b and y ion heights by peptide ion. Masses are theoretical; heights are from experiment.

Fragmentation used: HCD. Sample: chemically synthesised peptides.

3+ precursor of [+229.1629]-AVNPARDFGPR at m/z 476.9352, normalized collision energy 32
175.119 4 y1+
301.207 2 b1+
329.193 2 y3+
400.276 2 b2+
476.262 10 y4+
477.272 100 b7++
514.319 11 b3+
550.806 1 b8++
579.317 6 b9++
591.289 3 y5+
627.843 2 b10++

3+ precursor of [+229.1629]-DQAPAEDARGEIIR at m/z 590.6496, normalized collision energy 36
175.119 38 y1+
288.203 9 y2+
345.197 8 b1+
401.287 4 y3+
407.748 100 y7++
465.262 8 y8++
473.256 13 b2+
544.293 26 b3+
565.302 2 y10++
587.351 12 y5+
592.299 1 b9++
613.828 5 y11++
641.346 4 b4+
649.347 4 y12++
685.331 16 b11++
712.383 7 b5+
713.376 9 y13++
741.873 13 b12++
798.415 11 b13++
841.425 5 b6+
956.452 31 b7+
1027.489 1 b8+

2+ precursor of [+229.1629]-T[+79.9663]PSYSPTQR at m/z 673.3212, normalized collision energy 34
175.119 18 y1+
303.178 2 y2+
411.184 67 b1+
468.233 1 y8++
501.278 11 y4+
588.310 9 y5+
751.373 5 y6+
758.332 2 b4+
838.405 8 y7+
845.364 2 b5+
935.458 100 y8+

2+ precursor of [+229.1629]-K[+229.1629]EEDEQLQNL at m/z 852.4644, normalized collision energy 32
132.102 3 y1+
246.145 8 y2+
374.203 5 y3+
487.287 1 y4+
545.295 22 b5++
587.428 4 b1+
609.324 100 b6++
665.866 63 b7++
729.896 68 b8++
786.917 31 b9++
845.513 3 b3+
960.540 11 b4+
1089.583 7 b5+
1217.641 14 b6+
1330.725 8 b7+
1458.784 2 b8+

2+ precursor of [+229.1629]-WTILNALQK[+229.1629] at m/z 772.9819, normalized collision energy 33
376.276 92 y1+
416.250 100 b1+
504.334 70 y2+
517.297 87 b2+
617.418 58 y3+
630.381 96 b3+
688.456 52 y4+
743.465 72 b4+
802.498 99 y5+
857.508 53 b5+
915.582 86 y6+
928.545 50 b6+
1028.667 40 y7+
1041.629 33 b7+
1129.714 79 y8+
1169.688 24 b8+

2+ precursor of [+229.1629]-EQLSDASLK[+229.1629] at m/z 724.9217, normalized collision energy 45
359.213 100 b1+
376.276 55 y1+
487.271 99 b2+
489.360 20 y2+
576.392 20 y3+
600.355 27 b3+
647.429 34 y4+
687.387 14 b4+
762.456 8 y5+
802.414 83 b5+
849.488 12 y6+
873.452 22 b6+
960.484 16 b7+
962.572 7 y7+
1090.631 4 y8+

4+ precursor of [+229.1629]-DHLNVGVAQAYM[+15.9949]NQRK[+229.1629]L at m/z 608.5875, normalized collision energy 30
241.632 5 b2++
298.174 11 b3++
345.197 3 b1+
355.195 100 b4++
404.729 24 b5++
433.240 70 b6++
444.285 1 y5++
482.256 28 b2+
482.774 14 b7++
489.360 1 y2+
489.936 1 y10+++
517.803 2 y6++
518.293 8 b8++
582.322 3 b9++
595.340 10 b3+
599.334 11 y7++
617.841 2 b10++
634.853 21 y8++
698.882 21 y9++
699.372 17 b11++
709.383 7 b4+
734.401 40 y10++
783.935 9 y11++
808.451 2 b5+
812.446 33 y12++
861.980 6 y13++
865.473 4 b6+
919.001 3 y14++
964.541 2 b7+
1035.578 1 b8+

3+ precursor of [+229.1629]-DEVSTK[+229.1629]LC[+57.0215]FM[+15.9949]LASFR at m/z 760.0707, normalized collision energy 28
175.119 100 y1+
322.187 18 y2+
345.197 65 b1+
409.219 18 y3+
474.240 59 b2+
480.257 24 y4+
559.827 59 b6++
573.308 29 b3+
593.341 12 y5+
616.369 76 b7++
660.340 12 b4+
696.384 53 b8++
740.376 24 y6+
769.918 35 b9++
843.436 18 b10++
899.978 18 b11++
902.986 12 y13++
979.012 12 b13++
1047.475 6 y8+
1052.547 12 b14++

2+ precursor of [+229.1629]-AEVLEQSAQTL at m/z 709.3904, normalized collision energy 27
132.102 19 y1+
233.150 67 y2+
361.208 35 y3+
430.250 8 b2+
529.318 31 b3+
642.402 85 b4+
771.445 100 b5+
899.504 85 b6+
986.536 53 b7+
1057.573 93 b8+
1185.631 50 b9+

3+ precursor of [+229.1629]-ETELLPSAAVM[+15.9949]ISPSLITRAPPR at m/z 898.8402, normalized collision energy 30
175.119 10 y1+
359.213 24 b1+
369.224 18 y3+
440.262 12 y4+
460.260 7 b2+
554.335 9 y10++
589.303 20 b3+
597.851 11 y11++
654.393 7 y12++
702.387 32 b4+
777.445 7 y14++
815.471 100 b5+
940.525 48 y18++
997.067 16 y19++
1053.609 22 y20++
1070.593 11 b8+
1107.663 16 y10+
1118.130 9 y21++
1128.130 11 b19++
1141.630 18 b9+
1163.648 11 b20++
1168.654 27 y22++
1194.695 16 y11+
1240.699 12 b10+
1260.701 9 b22++